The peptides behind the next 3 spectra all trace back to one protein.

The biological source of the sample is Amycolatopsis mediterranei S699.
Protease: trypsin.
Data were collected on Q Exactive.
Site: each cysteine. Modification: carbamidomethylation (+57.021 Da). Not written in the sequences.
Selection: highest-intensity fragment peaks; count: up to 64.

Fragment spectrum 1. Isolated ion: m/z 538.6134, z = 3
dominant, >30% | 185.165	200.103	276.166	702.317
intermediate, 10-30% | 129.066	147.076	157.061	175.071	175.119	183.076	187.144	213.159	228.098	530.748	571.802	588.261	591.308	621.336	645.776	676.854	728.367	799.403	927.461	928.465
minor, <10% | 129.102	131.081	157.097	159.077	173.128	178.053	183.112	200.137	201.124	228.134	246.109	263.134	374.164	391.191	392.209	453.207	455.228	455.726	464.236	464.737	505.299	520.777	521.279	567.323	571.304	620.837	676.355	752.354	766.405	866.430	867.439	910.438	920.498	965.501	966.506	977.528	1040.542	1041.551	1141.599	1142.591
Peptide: SSAQVTIQAHSIDTR (very high, 99%)
Peak labels:
  276.166 y2
  200.103 int(AQ)
  228.098 b3-H2O
  147.076 a2
  157.061 b2-H2O
  799.403 y7
  175.071 b2
  728.367 y6
  928.465 y8+i
  175.119 y1
  591.308 y5
  927.461 y8
  455.726 y8-NH3^2
  201.124 int(VT)
  173.128 int(VT-CO)
  571.304 y10^2
  200.137 int(QV-CO)
  131.081 int(SA-CO)
  183.112 int(VT-H2O)
  374.164 b4
  1141.599 y10
  676.355 y12-NH3^2
  453.207 int(HSID)
  455.228 b5-H2O
  620.837 y11^2
  159.077 int(SA)
  1040.542 y9
  520.777 y9^2
  391.191 y3
  228.134 int(QV)
  910.438 y8-NH3
  246.109 b3
  464.236 y8^2

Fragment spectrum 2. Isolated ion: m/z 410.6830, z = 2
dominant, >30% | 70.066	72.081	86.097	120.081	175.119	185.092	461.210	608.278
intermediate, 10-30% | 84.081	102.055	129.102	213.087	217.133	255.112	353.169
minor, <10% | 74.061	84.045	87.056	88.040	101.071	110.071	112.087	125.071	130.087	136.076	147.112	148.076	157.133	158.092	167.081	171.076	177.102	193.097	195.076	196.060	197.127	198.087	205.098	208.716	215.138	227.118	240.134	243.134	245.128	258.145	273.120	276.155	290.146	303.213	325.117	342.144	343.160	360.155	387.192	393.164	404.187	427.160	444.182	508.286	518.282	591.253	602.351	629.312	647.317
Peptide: DPFGNDR (very high, 99%)
Peak labels:
  461.210 y4
  70.066 imm. P
  608.278 y5
  120.081 imm. F
  185.092 a2
  175.119 y1
  213.087 b2
  353.169 y6^2
  217.133 int(PF-CO)
  404.187 y3
  88.040 a1
  444.182 y4-NH3
  591.253 y5-NH3
  177.102 int(FG-CO)
  112.087 imm. R-NH3
  158.092 y1-NH3
  290.146 y2
  195.076 b2-H2O
  273.120 y2-NH3
  245.128 int(PF)
  360.155 b3
  205.098 int(FG)
  87.056 imm. N
  342.144 b3-H2O

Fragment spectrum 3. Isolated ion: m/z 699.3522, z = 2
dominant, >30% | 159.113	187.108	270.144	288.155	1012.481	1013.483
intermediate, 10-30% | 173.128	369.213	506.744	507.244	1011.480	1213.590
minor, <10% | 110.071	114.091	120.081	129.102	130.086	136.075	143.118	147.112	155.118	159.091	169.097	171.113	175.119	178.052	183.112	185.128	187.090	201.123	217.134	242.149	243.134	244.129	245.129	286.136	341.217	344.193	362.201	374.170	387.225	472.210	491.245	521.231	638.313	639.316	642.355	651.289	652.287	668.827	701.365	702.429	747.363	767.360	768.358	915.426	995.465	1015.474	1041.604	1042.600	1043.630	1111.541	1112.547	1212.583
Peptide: SVTVPFEFEGSAK (very high, 99%)
Peak labels:
  270.144 b3-H2O
  159.113 a2
  288.155 b3
  187.108 b2
  369.213 b4-H2O
  1011.480 y9
  362.201 y4
  374.170 int(PFE)
  129.102 y1-H2O
  201.123 y2-NH3
  245.129 int(PF)
  638.313 y6
  120.081 imm. F
  217.134 int(PF-CO)
  491.245 y5
  767.360 y7
  147.112 y1
  387.225 b4
  169.097 b2-H2O
  344.193 y4-H2O
  130.086 y1-NH3

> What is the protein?
YceI-like protein (RAM_22100, A0A9R0U9P0).

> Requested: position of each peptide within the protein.
SSAQVTIQAHSIDTR (56-70), SVTVPFEFEGSAK (121-133), DPFGNDR (134-140).

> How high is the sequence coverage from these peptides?
19% (35 of 185 residues).